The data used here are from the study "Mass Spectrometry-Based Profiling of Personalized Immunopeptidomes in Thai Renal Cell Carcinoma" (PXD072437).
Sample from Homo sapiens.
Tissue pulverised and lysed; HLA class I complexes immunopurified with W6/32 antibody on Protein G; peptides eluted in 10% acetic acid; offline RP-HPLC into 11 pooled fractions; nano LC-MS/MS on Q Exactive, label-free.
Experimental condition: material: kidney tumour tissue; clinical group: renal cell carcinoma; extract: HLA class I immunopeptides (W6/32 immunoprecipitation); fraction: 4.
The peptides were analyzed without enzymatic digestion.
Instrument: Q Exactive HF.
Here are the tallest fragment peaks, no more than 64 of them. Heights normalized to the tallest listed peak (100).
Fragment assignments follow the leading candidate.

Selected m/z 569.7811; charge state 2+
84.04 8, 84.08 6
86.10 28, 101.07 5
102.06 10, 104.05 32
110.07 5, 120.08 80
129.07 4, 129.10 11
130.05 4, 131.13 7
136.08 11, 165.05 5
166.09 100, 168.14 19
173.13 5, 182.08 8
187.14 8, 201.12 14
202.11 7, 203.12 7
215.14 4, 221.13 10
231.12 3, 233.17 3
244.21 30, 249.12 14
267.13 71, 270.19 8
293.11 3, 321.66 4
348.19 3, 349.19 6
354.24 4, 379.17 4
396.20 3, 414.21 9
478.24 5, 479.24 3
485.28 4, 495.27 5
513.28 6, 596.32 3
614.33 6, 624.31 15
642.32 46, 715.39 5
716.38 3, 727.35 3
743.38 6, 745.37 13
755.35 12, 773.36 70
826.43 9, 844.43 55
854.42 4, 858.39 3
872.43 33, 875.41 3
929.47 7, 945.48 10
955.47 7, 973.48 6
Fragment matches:
| m/z | ion |
|---|---|
| 166.09 | y1 |
| 120.08 | imm F |
| 267.13 | y2 |
| 773.36 | b6 |
| 844.43 | a7 |
| 642.32 | b5 |
| 872.43 | b7 |
| 104.05 | imm M |
| 624.31 | b5-H2O |
| 249.12 | y2-H2O |
| 201.12 | internal VT |
| 745.37 | a6 |
| 755.35 | b6-H2O |
| 102.06 | a1 |
| 945.48 | a8 |
| 414.21 | b3 |
| 84.04 | imm E-H2O |
| 955.47 | b8-H2O |
| 203.12 | internal MV-CO |
| 513.28 | b4 |
| 614.33 | a5 |
| 973.48 | b8 |
| 495.27 | b4-H2O |
| 101.07 | imm Q |
| 478.24 | b8-H2O++ |
| 173.13 | internal VT-CO |
| 854.42 | b7-H2O |
| 321.66 | b5++ |
| 485.28 | a4 |
| 396.20 | b3-H2O |
| 348.19 | y3-H2O |
| 231.12 | internal MV |
| 479.24 | y4-H2O |
Best candidate: EQRVEMVTF
Reliability: confident
PTMs: none
Formula: C49H79N13O16S
Precursor error: -1.1 ppm
Source protein: Protein TAMALIN (TAMALIN, Q7Z6J2)
Position in protein: 126-134
Precursor neutral mass: 1137.548 Da
Order not fixed by the main ion series: E1-R3